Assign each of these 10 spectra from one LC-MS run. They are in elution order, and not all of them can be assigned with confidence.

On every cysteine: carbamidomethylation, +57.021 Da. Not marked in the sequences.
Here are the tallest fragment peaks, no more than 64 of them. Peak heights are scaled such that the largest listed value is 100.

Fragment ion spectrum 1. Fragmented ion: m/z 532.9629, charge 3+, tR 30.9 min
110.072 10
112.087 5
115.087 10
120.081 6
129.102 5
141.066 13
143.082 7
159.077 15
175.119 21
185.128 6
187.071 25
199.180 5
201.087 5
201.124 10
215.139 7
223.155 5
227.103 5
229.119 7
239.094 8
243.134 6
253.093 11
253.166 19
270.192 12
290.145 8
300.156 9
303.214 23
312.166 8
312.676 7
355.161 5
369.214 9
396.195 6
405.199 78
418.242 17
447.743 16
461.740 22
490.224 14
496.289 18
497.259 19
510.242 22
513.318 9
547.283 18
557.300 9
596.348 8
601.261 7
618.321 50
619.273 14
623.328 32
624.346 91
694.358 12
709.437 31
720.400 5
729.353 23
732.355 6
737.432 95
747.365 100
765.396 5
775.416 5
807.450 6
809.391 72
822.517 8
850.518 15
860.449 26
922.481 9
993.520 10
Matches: {"LRPEQLIEAEDRK": 0.99}
Mods: none | Matched intensity: 53% | Order not fixed by the main ion series: L1-R2, P3-E4, R12-K13
Annotated peaks: 112.087 imm R-NH3; 129.102 y1-H2O; 175.119 b3-H2O^2; 201.087 int(EA); 215.139 int(IE-CO); 227.103 int(PE); 243.134 int(IE); 253.166 b2-NH3; 270.192 b2; 303.214 y2; 312.676 b5^2; 355.161 int(PEQ); 418.242 y3; 496.289 b4; 547.283 y4; 596.348 a5; 618.321 y5; 624.346 b5; 709.437 a6; 720.400 b6-NH3; 729.353 y6-H2O; 737.432 b6; 747.365 y6; 822.517 a7; 850.518 b7; 860.449 y7

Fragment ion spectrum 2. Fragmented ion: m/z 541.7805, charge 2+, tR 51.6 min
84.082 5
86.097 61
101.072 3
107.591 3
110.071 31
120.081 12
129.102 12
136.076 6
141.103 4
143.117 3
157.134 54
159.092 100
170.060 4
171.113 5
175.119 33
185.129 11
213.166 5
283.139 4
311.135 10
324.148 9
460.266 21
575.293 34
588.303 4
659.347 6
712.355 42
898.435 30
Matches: {"ALWHDWVR": 0.99}
Mods: none | Matched intensity: 83% | Order not fixed by the main ion series: A1-L2, W6-V7
Annotated peaks: 86.097 imm L/I; 110.071 imm H; 157.134 a2; 159.092 imm W; 175.119 y1; 185.129 b2; 324.148 int(WH); 460.266 y3; 575.293 y4; 712.355 y5; 898.435 y6

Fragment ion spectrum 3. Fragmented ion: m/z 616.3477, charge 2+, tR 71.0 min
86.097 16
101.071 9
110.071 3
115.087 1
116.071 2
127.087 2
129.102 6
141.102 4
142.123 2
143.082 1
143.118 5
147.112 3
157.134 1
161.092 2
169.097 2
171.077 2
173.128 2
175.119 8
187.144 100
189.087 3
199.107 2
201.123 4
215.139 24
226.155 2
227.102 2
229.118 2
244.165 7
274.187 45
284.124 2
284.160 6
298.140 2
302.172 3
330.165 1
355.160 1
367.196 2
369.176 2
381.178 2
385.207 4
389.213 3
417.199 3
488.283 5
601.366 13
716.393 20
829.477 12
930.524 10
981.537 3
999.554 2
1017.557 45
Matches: {"TLSTLDIVDVR": 0.99}
Mods: none | Matched intensity: 83% | Order not fixed by the main ion series: T1-L2
Annotated peaks: 86.097 imm L/I; 161.092 int(ST-CO); 171.077 int(ST-H2O); 173.128 int(LS-CO); 175.119 y1; 187.144 a2; 189.087 int(ST); 201.123 int(LS); 215.139 b2; 229.118 int(LD); 274.187 y2; 284.160 b3-H2O; 302.172 b3; 330.165 int(TLD); 385.207 b4-H2O; 389.213 y3; 417.199 int(STLD); 488.283 y4; 601.366 y5; 716.393 y6; 829.477 y7; 930.524 y8; 999.554 y9-H2O; 1017.557 y9

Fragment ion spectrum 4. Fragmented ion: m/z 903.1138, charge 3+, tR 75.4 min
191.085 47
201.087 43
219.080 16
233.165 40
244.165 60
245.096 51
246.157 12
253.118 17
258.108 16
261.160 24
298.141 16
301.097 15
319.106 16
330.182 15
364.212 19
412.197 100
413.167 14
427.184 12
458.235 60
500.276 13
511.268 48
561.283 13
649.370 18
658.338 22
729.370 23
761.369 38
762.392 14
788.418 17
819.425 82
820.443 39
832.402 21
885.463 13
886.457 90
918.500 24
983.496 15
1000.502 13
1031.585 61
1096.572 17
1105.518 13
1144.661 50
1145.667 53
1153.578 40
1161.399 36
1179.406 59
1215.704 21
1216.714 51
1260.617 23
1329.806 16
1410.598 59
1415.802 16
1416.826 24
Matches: {"SMSDEAYNRLQDAIISGELRPGER": 0.60, "something unlisted": 0.40}
Annotated peaks: 191.085 a2; 219.080 b2; 364.212 y6^2; 458.235 y4; 649.370 y12^2; 762.392 y14-NH3^2; 983.496 y9-NH3; 1000.502 y9; 1096.572 y10-NH3; 1410.598 b12

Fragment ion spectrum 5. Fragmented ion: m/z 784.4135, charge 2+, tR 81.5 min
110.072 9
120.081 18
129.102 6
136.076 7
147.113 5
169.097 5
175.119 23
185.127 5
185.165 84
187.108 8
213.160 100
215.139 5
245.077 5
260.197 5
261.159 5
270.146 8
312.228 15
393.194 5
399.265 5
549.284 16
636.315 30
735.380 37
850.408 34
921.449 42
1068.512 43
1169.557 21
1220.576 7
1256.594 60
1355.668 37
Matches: {"LVVSTFADVSGVMSR": 0.99}
Mods: none | Matched intensity: 90% | Order not fixed by the main ion series: L1-V2, G11-V12, M13-S14
Annotated peaks: 120.081 imm F; 169.097 int(VS-H2O); 175.119 y1; 185.165 a2; 187.108 int(VS); 213.160 b2; 312.228 b3; 393.194 y3; 399.265 b4; 549.284 y5; 636.315 y6; 735.380 y7; 850.408 y8; 921.449 y9; 1068.512 y10; 1169.557 y11; 1256.594 y12; 1355.668 y13

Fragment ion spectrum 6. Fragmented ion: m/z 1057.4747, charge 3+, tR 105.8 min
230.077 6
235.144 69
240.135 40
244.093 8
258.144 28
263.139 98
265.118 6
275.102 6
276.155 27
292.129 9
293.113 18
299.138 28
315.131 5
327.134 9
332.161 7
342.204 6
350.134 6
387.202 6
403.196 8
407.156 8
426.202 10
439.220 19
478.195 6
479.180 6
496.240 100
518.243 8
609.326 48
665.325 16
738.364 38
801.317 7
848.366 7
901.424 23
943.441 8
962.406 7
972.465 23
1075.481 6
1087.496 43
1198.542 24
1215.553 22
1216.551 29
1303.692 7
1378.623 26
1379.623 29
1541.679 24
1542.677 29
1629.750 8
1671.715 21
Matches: {"VYYPAAFMTNDNLEYYQDAYEIGYEK": 0.99}
Mods: none | Matched intensity: 93% | Order not fixed by the main ion series: V1-Y2, P4-A6, F7-M8, T9-E14, E25-K26
Annotated peaks: 230.077 int(ND); 235.144 a2; 240.135 int(PAA); 244.093 int(QD); 258.144 y2-H2O; 263.139 b2; 265.118 int(EY-CO); 275.102 int(EY-H2O); 276.155 y2; 292.129 int(YQ); 293.113 int(EY); 299.138 int(YY-CO); 315.131 int(QDA); 327.134 int(YY); 332.161 int(YPA); 350.134 int(DAY); 387.202 int(PAAF); 403.196 int(YPAA); 407.156 int(YQD); 426.202 b3; 439.220 y3; 478.195 int(YQDA); 479.180 int(DAYE); 496.240 y4; 518.243 int(PAAFM); 609.326 y5; 665.325 b6; 738.364 y6; 901.424 y7; 943.441 b8; 972.465 y8; 1087.496 y9; 1198.542 y10-NH3; 1215.553 y10; 1216.551 y10 iso1; 1378.623 y11; 1379.623 y11 iso1; 1541.679 y12; 1542.677 y12 iso1

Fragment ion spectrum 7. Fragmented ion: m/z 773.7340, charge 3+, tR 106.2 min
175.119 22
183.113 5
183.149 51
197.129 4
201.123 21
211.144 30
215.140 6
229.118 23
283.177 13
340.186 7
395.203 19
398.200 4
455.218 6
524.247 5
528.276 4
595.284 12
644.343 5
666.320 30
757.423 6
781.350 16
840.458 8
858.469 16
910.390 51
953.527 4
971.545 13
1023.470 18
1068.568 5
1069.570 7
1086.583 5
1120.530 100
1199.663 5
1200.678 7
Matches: {"IDPGKVFDLTLPLEDAAEGYR": 0.99}
Mods: none | Matched intensity: 88% | Order not fixed by the main ion series: I1-D2, P3-F7, D8-T10, G19-Y20
Annotated peaks: 175.119 y1; 183.149 int(LP-CO); 197.129 int(LT-H2O); 201.123 a2; 211.144 int(LP); 215.140 int(LT); 229.118 b2; 283.177 int(PGK); 340.186 int(PLE); 395.203 y3; 398.200 int(DPGK); 524.247 y4; 595.284 y5; 644.343 int(PGKVFD); 666.320 y6; 757.423 b7; 781.350 y7; 910.390 y8; 1023.470 y9; 1068.568 b10-H2O; 1069.570 b10-H2O iso1; 1086.583 b10; 1120.530 y10; 1199.663 b11

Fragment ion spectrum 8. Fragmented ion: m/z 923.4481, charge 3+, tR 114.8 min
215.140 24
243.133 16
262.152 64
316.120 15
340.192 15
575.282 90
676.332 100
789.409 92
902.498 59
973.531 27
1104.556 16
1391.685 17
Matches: {"SSPSSSFPEIVCVGETMALITPTDSR": 0.90}
Mods: only the fixed ones | Matched intensity: 94% | Order not fixed by the main ion series: S1-V13, G14-T16, P22-D24, S25-R26
Annotated peaks: 215.140 int(IT); 243.133 int(EI); 262.152 y2; 575.282 y5; 676.332 y6; 789.409 y7; 902.498 y8; 973.531 y9; 1104.556 y10; 1391.685 y13

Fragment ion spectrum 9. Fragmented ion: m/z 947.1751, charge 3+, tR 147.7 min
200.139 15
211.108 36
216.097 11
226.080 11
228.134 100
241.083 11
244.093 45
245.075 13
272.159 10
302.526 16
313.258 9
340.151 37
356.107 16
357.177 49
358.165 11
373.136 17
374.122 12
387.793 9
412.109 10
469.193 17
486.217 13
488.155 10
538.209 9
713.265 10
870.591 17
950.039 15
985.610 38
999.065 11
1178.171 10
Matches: {"LNEEDELVSALLVNAEDDILLISRR": 0.90}
Mods: none | Matched intensity: 77% | Order not fixed by the main ion series: L1-N2, D5-L7, V8-D17, I19-R25
Annotated peaks: 200.139 a2; 211.108 b2-NH3; 216.097 int(NE-CO); 226.080 int(NE-H2O); 228.134 b2; 244.093 int(NE); 245.075 int(ED); 272.159 int(SAL); 340.151 b3-NH3; 357.177 b3; 373.136 int(NEE); 469.193 b4-NH3; 486.217 b4; 713.265 b6-NH3; 870.591 y7; 985.610 y8; 999.065 y18^2

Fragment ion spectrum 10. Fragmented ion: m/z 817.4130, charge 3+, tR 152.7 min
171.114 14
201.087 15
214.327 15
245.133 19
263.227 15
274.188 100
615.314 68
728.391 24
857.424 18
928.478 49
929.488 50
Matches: {"MLAEGAVFSAFLDAVAELPEDVR": 0.90}
Mods: none | Matched intensity: 92% | Order not fixed by the main ion series: M1-L2, A3-V15, P19-D21, V22-R23
Annotated peaks: 171.114 int(AV); 201.087 int(AE); 245.133 b2; 274.188 y2; 615.314 y5; 728.391 y6; 857.424 y7; 928.478 y8; 929.488 y8 iso1

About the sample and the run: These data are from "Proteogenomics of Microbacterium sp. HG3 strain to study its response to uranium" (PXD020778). Sample organism: Microbacterium sp. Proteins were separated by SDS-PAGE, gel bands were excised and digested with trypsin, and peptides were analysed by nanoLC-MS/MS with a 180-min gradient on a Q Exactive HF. Recorded for this sample: strain: HG3. For digestion, trypsin was used. Run on Q Exactive HF.